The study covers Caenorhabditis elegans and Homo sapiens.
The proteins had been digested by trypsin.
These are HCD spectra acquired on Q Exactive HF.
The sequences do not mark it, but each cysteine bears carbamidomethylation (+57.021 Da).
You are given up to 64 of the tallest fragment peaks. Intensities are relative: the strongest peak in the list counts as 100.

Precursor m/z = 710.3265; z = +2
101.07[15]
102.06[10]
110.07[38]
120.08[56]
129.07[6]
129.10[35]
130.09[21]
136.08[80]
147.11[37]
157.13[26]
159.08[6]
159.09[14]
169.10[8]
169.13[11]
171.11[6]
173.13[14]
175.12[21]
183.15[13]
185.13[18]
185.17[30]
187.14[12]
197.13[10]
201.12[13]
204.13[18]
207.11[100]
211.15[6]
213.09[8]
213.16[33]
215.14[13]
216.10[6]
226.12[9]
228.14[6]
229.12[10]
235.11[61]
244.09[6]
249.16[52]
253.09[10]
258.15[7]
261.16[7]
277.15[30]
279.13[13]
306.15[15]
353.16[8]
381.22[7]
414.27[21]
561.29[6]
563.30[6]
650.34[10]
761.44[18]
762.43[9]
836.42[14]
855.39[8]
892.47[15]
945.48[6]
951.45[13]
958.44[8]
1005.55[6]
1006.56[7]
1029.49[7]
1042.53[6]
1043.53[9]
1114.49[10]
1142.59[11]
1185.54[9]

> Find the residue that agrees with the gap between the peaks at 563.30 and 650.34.
The spacing comes out at 87.04. That corresponds to serine (S), residue mass 87.03.

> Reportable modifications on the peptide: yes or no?
None to report.

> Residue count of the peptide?
The peptide is 12 residues long.

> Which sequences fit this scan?
SFAYDWSSDTIK
Conf.: 99%
Other candidates: none

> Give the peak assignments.
147.11 = y1+ | 563.30 = y5+ | 650.34 = y6+ | 836.42 = y7+ | 951.45 = y8+ | 1114.49 = y9+ | 1185.54 = y10+ | 235.11 = b2+ | 306.15 = b3+ | 129.10 = y1-H2O+ | 130.09 = y1-NH3+ | 207.11 = a2+ | 120.08 = imm. F | 136.08 = imm. Y | 159.09 = imm. W

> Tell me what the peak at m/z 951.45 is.
The peak at m/z 951.45 is assigned to y8+, which represents the last 8 residues (DWSSDTIK), charge 1+.

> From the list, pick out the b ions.
b2 and b3.

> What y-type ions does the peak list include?
y1, y5, y6, y7, y8, y9 and y10.